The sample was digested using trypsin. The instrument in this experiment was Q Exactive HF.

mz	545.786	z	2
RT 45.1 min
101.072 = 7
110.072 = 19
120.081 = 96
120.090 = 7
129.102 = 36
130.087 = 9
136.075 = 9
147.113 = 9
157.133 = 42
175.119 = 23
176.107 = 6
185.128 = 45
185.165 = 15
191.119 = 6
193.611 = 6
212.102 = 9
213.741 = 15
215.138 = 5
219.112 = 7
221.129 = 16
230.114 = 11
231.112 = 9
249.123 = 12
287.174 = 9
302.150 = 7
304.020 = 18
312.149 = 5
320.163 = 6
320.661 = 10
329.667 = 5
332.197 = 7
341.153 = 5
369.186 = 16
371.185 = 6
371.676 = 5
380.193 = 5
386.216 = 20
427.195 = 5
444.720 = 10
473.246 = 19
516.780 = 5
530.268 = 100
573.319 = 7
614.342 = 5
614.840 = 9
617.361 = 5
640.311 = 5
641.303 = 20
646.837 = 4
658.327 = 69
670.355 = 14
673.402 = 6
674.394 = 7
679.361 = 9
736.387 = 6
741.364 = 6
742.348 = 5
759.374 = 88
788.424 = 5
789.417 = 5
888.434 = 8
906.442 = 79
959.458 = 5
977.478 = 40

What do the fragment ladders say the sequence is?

The precursor, m/z 545.786 with charge state 2+, has neutral mass 1089.557 Da.

y ions: C-terminus first, starting mass water plus a proton (19.018):
y1 175.119: +156.101 = R
y3 386.216: +211.097 = a gap that could be N + P
y4 473.246: +87.030 = S
y5 530.268: +57.022 = G
y6 658.327: +128.059 = Q
y7 759.374: +101.047 = T
y8 906.442: +147.068 = F
y9 977.478: +71.036 = A
End of the y ladder to MH+: 113.09 = L/I

b series from the N-terminal end, starting value H+ (1.007):
b2 185.128: +184.121 = a gap that could be A + L/I
b3 332.197: +147.069 = F

Together the steps give LAFTQGS{211.097}R, with each open stretch written as its mass. L is written for L/I.

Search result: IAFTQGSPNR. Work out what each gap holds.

PN weighs 211.096, for the gap of 211.097.
Total: 1089.557 Da calculated, 1089.557 Da from the precursor.

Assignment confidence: 99%
Identified fragments: 175.12 y1, 386.22 y3, 473.25 y4, 530.27 y5, 658.33 y6, 329.67 y6²⁺, 759.37 y7, 380.19 y7²⁺, 906.44 y8, 977.48 y9, 185.13 b2, 332.20 b3, 369.19 y3-NH3, 640.31 y6-H2O, 641.30 y6-NH3, 320.66 y6-H2O²⁺, 741.36 y7-H2O, 742.35 y7-NH3, 371.19 y7-H2O²⁺, 371.68 y7-NH3²⁺, 888.43 y8-H2O, 444.72 y8-H2O²⁺, 157.13 a2, 191.12 int. AF-CO, 212.10 int. PN, 219.11 int. AF, 221.13 int. FT-CO, 230.11 int. TQ, 231.11 int. FT-H2O, 249.12 int. FT, 302.15 int. AFT-H2O, 320.16 int. AFT, 101.07 immonium Q, 120.08 immonium F